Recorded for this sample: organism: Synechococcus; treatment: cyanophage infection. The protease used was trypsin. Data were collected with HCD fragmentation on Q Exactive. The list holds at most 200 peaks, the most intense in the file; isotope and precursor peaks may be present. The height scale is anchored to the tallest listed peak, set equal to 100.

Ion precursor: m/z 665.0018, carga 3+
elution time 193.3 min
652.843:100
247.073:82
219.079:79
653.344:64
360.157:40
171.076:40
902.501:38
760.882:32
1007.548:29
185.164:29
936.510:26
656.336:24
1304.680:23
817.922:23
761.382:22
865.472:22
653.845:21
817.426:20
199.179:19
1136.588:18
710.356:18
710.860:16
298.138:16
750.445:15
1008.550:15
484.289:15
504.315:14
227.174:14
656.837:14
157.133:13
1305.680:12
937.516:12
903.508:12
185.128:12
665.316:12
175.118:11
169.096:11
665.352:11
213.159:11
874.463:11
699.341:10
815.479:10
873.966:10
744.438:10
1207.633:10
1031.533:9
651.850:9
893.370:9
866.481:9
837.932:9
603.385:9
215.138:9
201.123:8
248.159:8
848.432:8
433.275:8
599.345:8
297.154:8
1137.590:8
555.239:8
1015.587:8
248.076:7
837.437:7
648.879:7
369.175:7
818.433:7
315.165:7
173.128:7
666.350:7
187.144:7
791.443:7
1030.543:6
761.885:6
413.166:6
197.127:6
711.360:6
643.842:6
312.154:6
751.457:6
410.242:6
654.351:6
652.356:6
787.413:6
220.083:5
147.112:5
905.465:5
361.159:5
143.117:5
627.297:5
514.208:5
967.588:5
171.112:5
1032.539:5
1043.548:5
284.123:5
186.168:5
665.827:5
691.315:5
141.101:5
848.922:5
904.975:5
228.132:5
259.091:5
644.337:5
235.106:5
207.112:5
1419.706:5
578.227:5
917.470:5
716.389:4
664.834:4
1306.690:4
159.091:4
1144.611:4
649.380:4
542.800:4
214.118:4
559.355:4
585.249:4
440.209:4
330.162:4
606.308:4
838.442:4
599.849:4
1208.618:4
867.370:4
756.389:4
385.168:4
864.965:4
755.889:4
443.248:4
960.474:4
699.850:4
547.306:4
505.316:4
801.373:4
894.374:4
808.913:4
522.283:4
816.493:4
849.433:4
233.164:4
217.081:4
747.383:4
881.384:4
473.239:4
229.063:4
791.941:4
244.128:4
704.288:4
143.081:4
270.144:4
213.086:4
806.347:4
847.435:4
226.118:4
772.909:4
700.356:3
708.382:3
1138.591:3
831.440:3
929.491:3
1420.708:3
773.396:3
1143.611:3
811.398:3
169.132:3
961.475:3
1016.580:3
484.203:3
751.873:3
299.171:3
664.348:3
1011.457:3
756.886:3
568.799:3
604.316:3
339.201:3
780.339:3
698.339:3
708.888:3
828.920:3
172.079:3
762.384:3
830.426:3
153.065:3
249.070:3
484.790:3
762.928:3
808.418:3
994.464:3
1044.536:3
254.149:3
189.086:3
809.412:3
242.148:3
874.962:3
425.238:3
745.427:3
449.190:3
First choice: DMLLTDPAEAADFVAK(cam)TK
How sure: 90%
Modified residues: carbamidomethylation on K16 | Theoretical neutral mass: 1991.9874 Da | Matched intensity: 58% | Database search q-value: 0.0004 | Measured neutral mass: 1991.984 Da | Residues whose order the peaks leave open: D1-M2
Fragment annotation:
147.112 → y1
248.159 → y2
433.275 → y3
504.315 → y4
603.385 → y5
750.445 → y6
865.472 → y7
936.510 → y8
1007.548 → y9
1136.588 → y10
568.799 → y10++
1207.633 → y11
604.316 → y11++
1304.680 → y12
652.843 → y12++
1419.706 → y13
710.356 → y13++
760.882 → y14++
817.426 → y15++
873.966 → y16++
247.073 → b2
360.157 → b3
473.239 → b4
643.842 → y12-H2O++
751.873 → y14-H2O++
808.418 → y15-H2O++
808.913 → y15-NH3++
864.965 → y16-H2O++
229.063 → b2-H2O
219.079 → a2
141.101 → internal-PA-CO
143.081 → internal-AA
143.117 → internal-VA-CO
169.096 → internal-PA
171.112 → internal-VA
187.144 → internal-LT-CO
189.086 → internal-TD-CO
197.127 → internal-LT-H2O
199.179 → internal-LL-CO
213.086 → internal-DP
215.138 → internal-LT
217.081 → internal-TD
227.174 → internal-LL
284.123 → internal-DPA
298.138 → internal-PAE
312.154 → internal-LTD-H2O
330.162 → internal-LTD
369.175 → internal-PAEA
385.168 → internal-TDPA
413.166 → internal-DPAE
440.209 → internal-PAEAA
443.248 → internal-LLTD
555.239 → internal-PAEAAD
220.083 → a2 isotope
248.076 → b2 isotope
361.159 → b3 isotope
505.316 → y4 isotope
653.344 → y12++ isotope
653.845 → y12++ 2nd isotope
654.351 → y12++ 3rd isotope
710.860 → y13++ isotope
711.360 → y13++ 2nd isotope
761.382 → y14++ isotope
761.885 → y14++ 2nd isotope
762.384 → y14++ 3rd isotope
809.412 → y15-NH3++ isotope
817.922 → y15++ isotope
866.481 → y7 isotope
874.463 → y16++ isotope
874.962 → y16++ 2nd isotope
937.516 → y8 isotope
1008.550 → y9 isotope
1137.590 → y10 isotope
1138.591 → y10 2nd isotope
1305.680 → y12 isotope
1306.690 → y12 2nd isotope
1420.708 → y13 isotope